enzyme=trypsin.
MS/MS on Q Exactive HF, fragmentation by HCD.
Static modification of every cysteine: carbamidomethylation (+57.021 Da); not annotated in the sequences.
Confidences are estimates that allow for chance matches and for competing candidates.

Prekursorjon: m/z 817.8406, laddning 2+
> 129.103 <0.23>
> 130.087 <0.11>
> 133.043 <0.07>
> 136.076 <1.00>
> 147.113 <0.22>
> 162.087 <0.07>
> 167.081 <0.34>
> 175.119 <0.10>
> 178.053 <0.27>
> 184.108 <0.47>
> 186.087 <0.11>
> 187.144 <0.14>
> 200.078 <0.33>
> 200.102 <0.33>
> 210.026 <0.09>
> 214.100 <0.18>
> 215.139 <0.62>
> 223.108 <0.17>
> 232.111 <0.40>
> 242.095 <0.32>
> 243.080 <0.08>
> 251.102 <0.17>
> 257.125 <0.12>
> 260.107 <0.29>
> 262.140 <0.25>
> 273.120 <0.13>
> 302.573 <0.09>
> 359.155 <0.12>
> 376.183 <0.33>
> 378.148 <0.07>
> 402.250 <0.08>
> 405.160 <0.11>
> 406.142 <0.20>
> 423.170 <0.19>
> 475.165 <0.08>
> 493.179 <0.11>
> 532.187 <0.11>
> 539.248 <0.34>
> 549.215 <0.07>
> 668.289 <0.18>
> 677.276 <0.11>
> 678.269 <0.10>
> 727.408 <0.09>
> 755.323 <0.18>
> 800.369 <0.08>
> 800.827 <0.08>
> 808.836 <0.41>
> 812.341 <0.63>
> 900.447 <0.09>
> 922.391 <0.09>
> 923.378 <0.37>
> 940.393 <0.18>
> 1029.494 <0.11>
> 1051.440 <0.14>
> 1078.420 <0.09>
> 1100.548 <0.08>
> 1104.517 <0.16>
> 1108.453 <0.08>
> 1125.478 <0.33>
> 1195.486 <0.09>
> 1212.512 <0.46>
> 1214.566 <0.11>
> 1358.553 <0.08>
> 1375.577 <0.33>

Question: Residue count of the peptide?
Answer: Residue count: 14.

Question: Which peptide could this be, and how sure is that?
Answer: QMYSGQQGSEYNDK [very strong]

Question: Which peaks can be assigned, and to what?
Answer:
- y_1-H2O+, 129.10
- y_1-NH3+, 130.09
- imm(Y), 136.08
- y_1+, 147.11
- internal GQ, 186.09
- internal YS-CO, 223.11
- a_2+, 232.11
- b_2-H2O+, 242.10
- b_2-NH3+, 243.08
- internal YS, 251.10
- internal QQ, 257.13
- b_2+, 260.11
- y_2+, 262.14
- internal SGQ, 273.12
- y_3-NH3+, 359.16
- y_3+, 376.18
- b_3-H2O+, 405.16
- b_3-NH3+, 406.14
- b_3+, 423.17
- b_4-NH3+, 493.18
- y_4+, 539.25
- b_5-H2O+, 549.22
- y_5+, 668.29
- b_6-H2O+, 677.28
- y_6+, 755.32
- precursor-H2O++, 808.84
- y_7+, 812.34
- y_8-H2O+, 922.39
- y_8-NH3+, 923.38
- y_8+, 940.39
- y_9-NH3+, 1051.44
- b_10-H2O+, 1078.42
- y_10-NH3+, 1108.45
- y_10+, 1125.48
- y_11-NH3+, 1195.49
- y_11+, 1212.51
- y_12-NH3+, 1358.55
- y_12+, 1375.58

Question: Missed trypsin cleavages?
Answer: It has none.

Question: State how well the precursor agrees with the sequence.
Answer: A theoretical m/z of 817.8412 puts the error at -0.7 ppm.